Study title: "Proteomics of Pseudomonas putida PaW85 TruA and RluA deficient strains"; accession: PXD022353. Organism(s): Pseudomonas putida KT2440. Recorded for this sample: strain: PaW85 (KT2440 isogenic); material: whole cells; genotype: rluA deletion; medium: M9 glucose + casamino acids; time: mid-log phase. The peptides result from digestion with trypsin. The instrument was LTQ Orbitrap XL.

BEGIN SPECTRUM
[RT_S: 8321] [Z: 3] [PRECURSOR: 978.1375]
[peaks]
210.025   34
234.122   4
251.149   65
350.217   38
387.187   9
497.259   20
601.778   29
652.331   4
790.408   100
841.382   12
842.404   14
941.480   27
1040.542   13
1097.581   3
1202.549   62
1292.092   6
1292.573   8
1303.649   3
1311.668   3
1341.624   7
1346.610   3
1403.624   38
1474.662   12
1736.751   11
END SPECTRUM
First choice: LHVYSNAGVVGVDFAGGSPTYTQDGHQR
How sure: 99%
Mods: none | Precursor mass error: +0.2 ppm | Share of listed intensity explained: 66% | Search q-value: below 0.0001 | Protein match: ATP-binding protein (PP_3024, Q88IH5) | Location: 345-372 | Species: Pseudomonas putida | Stretches of unproven order: L1-H2, Y4-V9, G11-V12, G17-S18, P19-Y21, T22-D24, G25-R28
Explained peaks: 497.259 -> y4, 841.382 -> y7, 1202.549 -> y10, 601.778 -> y10^2, 1346.610 -> y12, 1403.624 -> y13, 1474.662 -> y14, 1736.751 -> y16, 1292.092 -> y25^2, 1341.624 -> y26^2, 251.149 -> b2, 350.217 -> b3, 941.480 -> b9, 1040.542 -> b10, 1311.668 -> b13